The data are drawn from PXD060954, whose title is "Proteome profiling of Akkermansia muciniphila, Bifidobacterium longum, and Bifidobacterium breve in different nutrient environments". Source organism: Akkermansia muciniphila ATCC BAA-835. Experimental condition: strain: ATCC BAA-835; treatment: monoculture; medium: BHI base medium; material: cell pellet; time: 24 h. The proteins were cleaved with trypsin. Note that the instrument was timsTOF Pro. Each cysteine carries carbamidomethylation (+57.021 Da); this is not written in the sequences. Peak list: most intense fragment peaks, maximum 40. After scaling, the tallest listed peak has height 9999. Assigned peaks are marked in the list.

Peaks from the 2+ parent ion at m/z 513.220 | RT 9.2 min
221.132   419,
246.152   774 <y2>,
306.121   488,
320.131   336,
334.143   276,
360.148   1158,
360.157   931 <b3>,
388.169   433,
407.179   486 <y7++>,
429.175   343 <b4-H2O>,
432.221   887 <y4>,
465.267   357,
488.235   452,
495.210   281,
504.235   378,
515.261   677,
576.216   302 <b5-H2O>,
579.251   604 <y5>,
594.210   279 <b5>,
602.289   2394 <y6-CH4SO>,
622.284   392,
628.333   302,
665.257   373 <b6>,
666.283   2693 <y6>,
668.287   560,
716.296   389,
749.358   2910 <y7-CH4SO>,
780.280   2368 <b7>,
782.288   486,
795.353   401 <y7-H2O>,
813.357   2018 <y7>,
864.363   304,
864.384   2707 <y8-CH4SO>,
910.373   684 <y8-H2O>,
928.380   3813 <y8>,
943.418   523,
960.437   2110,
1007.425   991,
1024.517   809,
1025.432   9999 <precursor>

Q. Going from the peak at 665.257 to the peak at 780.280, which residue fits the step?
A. Observed 115.023, residue mass 115.027, matched to aspartate (D).

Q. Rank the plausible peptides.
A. PDFSM[+15.9949]ADAR (0.99)